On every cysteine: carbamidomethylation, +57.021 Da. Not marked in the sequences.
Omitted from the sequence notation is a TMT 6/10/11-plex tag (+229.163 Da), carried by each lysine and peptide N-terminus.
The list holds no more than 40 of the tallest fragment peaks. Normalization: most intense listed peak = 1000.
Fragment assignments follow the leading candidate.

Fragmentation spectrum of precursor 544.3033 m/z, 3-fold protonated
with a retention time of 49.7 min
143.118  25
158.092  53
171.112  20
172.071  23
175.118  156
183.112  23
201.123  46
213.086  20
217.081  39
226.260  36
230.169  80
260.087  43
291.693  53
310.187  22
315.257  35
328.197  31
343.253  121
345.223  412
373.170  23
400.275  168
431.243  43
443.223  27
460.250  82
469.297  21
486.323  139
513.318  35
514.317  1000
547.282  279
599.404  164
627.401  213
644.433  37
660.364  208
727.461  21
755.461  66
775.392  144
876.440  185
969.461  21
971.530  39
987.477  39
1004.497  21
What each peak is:
143.12  int. GL-28
158.09  y1-17
171.11  int. GL
172.07  int. GN
175.12  y1
183.11  int. LS-18
201.12  int. LS
217.08  int. TD
230.17  tag ion
260.09  int. SDG
315.26  a1
328.20  y3-17
343.25  b1
345.22  y3
373.17  int. LSDG
400.28  b2
443.22  y4-17
460.25  y4
486.32  a3
514.32  b3
547.28  y5
599.40  a4
627.40  b4
660.36  y6
727.46  a5
755.46  b5
775.39  y7
876.44  y8
971.53  b7
987.48  y9-17
1004.50  y9
Best hit: IGNLQTDLSDGLR
Match confidence: 0.99
Not ruled out: nothing close
Modified residues: only the fixed ones
Share of listed intensity explained: 93%
Species: Homo sapiens
Residues whose order the peaks leave open: G11-L12

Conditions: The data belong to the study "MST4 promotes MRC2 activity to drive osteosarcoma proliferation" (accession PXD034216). The sample was prepared from Homo sapiens. Protease: trypsin. MS instrument: Orbitrap Fusion | fragmentation: HCD.